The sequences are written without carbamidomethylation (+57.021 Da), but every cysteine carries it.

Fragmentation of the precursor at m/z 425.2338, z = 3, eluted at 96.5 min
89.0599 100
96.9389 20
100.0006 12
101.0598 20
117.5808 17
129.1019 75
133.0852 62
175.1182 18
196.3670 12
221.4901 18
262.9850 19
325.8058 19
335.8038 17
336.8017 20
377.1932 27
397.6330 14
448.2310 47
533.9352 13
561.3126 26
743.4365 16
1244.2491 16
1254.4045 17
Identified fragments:
  129.1019 a2
  175.1182 y1
  377.1932 y3
  448.2310 y4
  561.3126 y5
Candidate peptides:
* GVSGLDALLAAMR	probable
Molecular formula: C54H96N16O17S | Intensity explained: 32% | Cleavages seen: 4 of 12 | Source protein: Uncharacterized protein (NITMOv2_4505, A0A0K2GJ28) | Order taken from the database: G1-L8, A11-M12

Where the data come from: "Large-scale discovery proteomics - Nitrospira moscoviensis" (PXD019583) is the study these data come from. The material is from Nitrospira moscoviensis. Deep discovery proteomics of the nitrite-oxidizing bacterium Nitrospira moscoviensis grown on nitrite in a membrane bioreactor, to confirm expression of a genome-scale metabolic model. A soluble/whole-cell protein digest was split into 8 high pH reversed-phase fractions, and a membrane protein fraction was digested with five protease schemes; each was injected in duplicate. Recorded for this sample: run type: fraction series; strain: M-1; genome: NZ_CP011801.1; material: cells; medium: NOB mineral salts medium with nitrite; setting: membrane bioreactor, steady state; extract: soluble protein fraction, high pH reversed-phase fractionated; fraction: high pH fraction 7. Proteolysis: trypsin. Recorded on Q Exactive.